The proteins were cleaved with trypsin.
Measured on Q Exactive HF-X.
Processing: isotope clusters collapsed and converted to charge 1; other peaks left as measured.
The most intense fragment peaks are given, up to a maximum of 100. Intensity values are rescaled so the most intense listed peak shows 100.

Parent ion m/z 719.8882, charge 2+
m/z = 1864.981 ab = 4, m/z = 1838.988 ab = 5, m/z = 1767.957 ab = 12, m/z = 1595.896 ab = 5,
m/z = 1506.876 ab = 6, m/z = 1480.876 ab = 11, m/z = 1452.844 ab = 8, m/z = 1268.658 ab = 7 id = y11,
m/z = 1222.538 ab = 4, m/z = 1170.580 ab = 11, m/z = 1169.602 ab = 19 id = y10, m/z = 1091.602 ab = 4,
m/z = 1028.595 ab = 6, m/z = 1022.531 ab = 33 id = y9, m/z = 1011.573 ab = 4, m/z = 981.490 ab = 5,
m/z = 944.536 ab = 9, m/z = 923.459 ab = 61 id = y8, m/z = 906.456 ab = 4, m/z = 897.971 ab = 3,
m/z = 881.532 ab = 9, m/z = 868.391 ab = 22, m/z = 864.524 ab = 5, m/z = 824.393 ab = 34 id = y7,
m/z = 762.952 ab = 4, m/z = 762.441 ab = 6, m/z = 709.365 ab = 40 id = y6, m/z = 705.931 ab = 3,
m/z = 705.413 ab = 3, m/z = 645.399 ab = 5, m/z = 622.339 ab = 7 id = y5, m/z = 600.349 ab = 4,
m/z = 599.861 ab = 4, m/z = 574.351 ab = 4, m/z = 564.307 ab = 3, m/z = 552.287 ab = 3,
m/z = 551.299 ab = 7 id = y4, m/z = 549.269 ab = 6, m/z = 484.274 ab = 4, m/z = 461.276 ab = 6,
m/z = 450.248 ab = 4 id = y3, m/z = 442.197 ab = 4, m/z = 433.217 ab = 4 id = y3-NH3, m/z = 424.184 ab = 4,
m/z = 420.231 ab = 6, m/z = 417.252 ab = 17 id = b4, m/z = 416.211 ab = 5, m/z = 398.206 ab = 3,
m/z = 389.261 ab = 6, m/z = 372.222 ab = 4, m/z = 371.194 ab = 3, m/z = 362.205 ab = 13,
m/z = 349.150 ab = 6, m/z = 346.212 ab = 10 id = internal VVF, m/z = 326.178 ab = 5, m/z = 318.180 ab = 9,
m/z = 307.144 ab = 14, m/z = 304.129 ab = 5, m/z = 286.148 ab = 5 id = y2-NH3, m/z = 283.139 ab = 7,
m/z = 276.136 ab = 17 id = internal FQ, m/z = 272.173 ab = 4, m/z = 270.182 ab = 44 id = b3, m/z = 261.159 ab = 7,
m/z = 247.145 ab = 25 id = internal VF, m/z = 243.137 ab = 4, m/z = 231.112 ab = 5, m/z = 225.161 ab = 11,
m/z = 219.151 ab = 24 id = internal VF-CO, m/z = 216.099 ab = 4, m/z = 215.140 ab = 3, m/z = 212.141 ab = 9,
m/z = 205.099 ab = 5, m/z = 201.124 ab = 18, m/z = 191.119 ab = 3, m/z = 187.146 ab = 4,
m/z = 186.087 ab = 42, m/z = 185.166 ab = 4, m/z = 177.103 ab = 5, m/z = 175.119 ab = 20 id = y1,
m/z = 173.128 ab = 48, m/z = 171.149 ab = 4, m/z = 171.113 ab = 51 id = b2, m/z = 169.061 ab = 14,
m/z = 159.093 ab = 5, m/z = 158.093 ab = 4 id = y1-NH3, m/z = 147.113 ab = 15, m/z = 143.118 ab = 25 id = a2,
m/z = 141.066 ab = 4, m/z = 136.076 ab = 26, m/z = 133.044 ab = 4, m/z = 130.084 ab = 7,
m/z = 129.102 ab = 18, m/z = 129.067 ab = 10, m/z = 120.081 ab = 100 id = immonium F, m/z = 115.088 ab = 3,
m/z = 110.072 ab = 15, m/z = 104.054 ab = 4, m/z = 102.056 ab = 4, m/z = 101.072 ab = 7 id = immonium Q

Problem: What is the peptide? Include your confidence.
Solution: AVVFVVDSATFQR, 99%

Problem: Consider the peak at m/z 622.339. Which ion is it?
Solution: mz=622.339; ion=y5; description=the last 5 residues (ATFQR), charge 1+